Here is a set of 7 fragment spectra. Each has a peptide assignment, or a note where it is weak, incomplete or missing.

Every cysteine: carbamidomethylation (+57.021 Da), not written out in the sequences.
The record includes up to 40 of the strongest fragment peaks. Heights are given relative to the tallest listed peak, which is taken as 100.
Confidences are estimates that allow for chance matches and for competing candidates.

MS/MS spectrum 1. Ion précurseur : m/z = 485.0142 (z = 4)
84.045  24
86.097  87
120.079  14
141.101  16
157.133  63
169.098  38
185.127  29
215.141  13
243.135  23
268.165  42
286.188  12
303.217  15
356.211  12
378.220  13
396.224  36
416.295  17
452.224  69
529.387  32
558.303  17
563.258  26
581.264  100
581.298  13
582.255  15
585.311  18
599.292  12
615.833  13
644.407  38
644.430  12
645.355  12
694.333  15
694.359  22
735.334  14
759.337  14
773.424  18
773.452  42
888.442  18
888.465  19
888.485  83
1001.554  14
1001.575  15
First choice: ALPAVQQNNLDEDLIRK, probability 0.99
Monoisotopic mass: 1936.0378 Da
Explained intensity: 56%
Neutral mass: 1936.028 Da
Peak labels: y2 at 303.22; y3 at 416.30; y4 at 529.39; y5 at 644.41; y6 at 773.45; y7 at 888.49; y8 at 1001.55; y9++ at 558.30; b2 at 185.13; y2-NH3 at 286.19; y6-H2O++ at 378.22; a2 at 157.13; internal PA-CO at 141.10; internal PA at 169.10; internal PAV at 268.17; internal PAVQ at 396.22; immonium E-H2O at 84.05; immonium L/I at 86.10

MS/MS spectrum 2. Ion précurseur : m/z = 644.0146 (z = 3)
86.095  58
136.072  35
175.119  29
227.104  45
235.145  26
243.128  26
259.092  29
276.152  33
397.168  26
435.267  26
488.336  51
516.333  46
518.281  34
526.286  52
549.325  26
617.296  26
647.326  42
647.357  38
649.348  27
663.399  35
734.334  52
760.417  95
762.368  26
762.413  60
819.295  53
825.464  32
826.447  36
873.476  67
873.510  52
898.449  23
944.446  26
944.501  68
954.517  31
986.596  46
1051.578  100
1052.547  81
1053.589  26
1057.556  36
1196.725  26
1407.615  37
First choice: VYGPSTEPLLLLEEIEK, probability 0.90
Monoisotopic mass: 1929.0347 Da
Explained intensity: 32%
Neutral mass: 1929.022 Da
Peak labels: y2 at 276.15; y4 at 518.28; y5 at 647.33; y6 at 760.42; y7 at 873.48; y8 at 986.60; y10 at 1196.73; b7 at 734.33; b10 at 1057.56; y15-H2O++ at 825.46; a2 at 235.15; immonium L/I at 86.10

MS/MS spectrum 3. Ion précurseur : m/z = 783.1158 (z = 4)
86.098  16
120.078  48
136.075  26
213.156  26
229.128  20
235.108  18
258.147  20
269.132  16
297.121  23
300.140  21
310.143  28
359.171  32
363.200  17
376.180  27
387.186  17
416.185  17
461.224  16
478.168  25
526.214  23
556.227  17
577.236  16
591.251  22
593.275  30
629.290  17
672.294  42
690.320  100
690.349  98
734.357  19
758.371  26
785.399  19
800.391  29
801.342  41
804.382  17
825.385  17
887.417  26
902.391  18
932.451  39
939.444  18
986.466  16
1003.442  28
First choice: VLTCTDLEQGPNFFLDFENAQPTESEK, probability 0.60
Neutral mass: 3128.434 Da
Peak labels: y5 at 593.28; b2 at 213.16; b6 at 690.32; b8 at 932.45; y2-H2O at 258.15; y7-H2O at 800.39; b6-H2O at 672.29; b7-H2O at 785.40; internal PNF at 359.17; immonium L/I at 86.10; immonium F at 120.08

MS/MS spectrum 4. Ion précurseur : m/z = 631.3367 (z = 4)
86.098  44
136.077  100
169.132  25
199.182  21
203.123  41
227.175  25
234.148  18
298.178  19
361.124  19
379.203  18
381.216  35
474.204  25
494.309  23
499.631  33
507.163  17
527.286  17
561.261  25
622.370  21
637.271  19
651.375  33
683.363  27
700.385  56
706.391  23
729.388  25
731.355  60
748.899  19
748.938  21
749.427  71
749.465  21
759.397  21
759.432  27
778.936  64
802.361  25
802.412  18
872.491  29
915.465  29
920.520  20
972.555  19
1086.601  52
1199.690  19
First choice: IIIDNMYYPVTLDVLHQIFSK, probability 0.90
Monoisotopic mass: 2521.3291 Da
Explained intensity: 46%
Neutral mass: 2521.318 Da
Peak labels: y2 at 234.15; y3 at 381.22; y4 at 494.31; y5 at 622.37; y6 at 759.43; y7 at 872.49; y9 at 1086.60; y10 at 1199.69; y13++ at 748.94; y13+++ at 499.63; b2 at 227.18; b6 at 700.39; a2 at 199.18; internal PVT at 298.18; internal IDNM at 474.20; immonium L/I at 86.10; immonium Y at 136.08

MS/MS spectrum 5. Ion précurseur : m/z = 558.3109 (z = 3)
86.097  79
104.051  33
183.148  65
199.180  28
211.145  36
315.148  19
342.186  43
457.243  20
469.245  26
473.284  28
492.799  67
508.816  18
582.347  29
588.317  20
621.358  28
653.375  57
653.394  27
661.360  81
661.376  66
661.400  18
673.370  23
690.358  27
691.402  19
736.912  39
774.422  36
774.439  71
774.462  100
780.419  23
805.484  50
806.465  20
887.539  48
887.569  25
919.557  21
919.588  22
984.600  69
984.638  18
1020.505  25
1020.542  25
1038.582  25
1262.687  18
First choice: LSPISHGNTIALFFR, probability 0.99
Monoisotopic mass: 1671.9097 Da
Explained intensity: 21%
Neutral mass: 1671.911 Da
Peak labels: y4 at 582.35; y5 at 653.38; y9 at 1038.58; y10++ at 588.32; y11 at 1262.69; y13++ at 736.91; y14++ at 780.42; b10 at 1020.54; immonium L/I at 86.10

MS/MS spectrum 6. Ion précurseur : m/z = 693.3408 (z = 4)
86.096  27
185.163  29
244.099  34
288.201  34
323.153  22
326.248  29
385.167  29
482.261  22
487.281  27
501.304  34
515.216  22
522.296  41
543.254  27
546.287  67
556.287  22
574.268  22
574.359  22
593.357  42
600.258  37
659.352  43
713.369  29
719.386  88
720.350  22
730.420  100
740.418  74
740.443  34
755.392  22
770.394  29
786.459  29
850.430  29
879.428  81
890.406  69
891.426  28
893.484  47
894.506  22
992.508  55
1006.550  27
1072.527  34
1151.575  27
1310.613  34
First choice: VLIFTSPCSVDQLCSALCSMLSGPK, probability 0.90
Monoisotopic mass: 2769.3210 Da
Explained intensity: 29%
Neutral mass: 2769.334 Da
Peak labels: y5 at 501.30; y7 at 719.39; y8 at 879.43; y9 at 992.51; y12 at 1310.61; b3 at 326.25; b5 at 574.36; b7-H2O at 740.44; a2 at 185.16; immonium L/I at 86.10

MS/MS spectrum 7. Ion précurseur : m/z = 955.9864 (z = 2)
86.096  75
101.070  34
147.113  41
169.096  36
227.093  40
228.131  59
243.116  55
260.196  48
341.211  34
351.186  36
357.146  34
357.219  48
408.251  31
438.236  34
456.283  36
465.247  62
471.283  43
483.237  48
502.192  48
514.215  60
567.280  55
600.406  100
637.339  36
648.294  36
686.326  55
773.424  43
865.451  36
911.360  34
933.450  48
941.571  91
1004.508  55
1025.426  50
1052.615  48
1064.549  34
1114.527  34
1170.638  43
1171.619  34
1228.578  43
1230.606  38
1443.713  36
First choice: (pyro)-QAIVGDINIACPGMLDLK, probability 0.90
Monoisotopic mass: 1909.9642 Da
Explained intensity: 26%
Neutral mass: 1909.958 Da
Peak labels: y1 at 147.11; y2 at 260.20; y7 at 773.42; y8 at 933.45; y9 at 1004.51; b6 at 567.28; y3-H2O at 357.22; y4-NH3 at 471.28; immonium L/I at 86.10; immonium Q at 101.07

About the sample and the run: Derived from Homo sapiens. Tryptic peptides from 4 µg cell lysate, injected onto 2 m monolithic silica C18 capillary column (100 µm i.d.), 8 h gradient at 500 nL/min, TripleTOF 5600. Digestion of the proteins employed trypsin. Data acquired on TripleTOF 5600.